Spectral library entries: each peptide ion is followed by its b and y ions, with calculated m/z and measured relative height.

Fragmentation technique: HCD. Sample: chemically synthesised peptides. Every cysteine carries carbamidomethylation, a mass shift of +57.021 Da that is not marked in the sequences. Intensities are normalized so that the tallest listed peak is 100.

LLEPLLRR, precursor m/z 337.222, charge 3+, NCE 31
327.724 = 100% y5^2
448.787 = 42% y7^2
392.245 = 28% y6^2
175.119 = 20% y1
654.441 = 11% y5
227.175 = 4% b2
444.304 = 4% y3
557.388 = 3% y4
279.198 = 2% y4^2
331.220 = 2% y2

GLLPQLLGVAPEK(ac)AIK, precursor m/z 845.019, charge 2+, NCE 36
727.435 = 100% y6
954.562 = 77% y9
798.472 = 60% y7
1067.646 = 43% y10
501.340 = 29% y4
1180.730 = 25% y11
509.308 = 17% b5
171.113 = 14% b2
897.540 = 14% y8
284.197 = 13% b3
331.234 = 11% y3
622.392 = 10% b6
1405.841 = 9% y13
147.113 = 7% y1
260.197 = 6% y2
630.382 = 4% y5
703.424 = 3% y13^2
381.250 = 2% b4
1308.789 = 2% y12
792.498 = 1% b8

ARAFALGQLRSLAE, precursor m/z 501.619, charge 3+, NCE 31
678.399 = 100% b13^2
642.880 = 70% b12^2
148.060 = 64% y1
517.288 = 55% b5
688.399 = 36% y6
575.315 = 35% y5
586.338 = 35% b11^2
630.372 = 31% b6
219.098 = 25% y2
873.479 = 21% y8
687.394 = 16% b7
815.452 = 15% b8
542.822 = 14% b10^2
816.457 = 14% y7
446.251 = 5% b4
315.690 = 4% b6^2
344.200 = 4% b7^2
638.356 = 3% y12^2
408.230 = 2% b8^2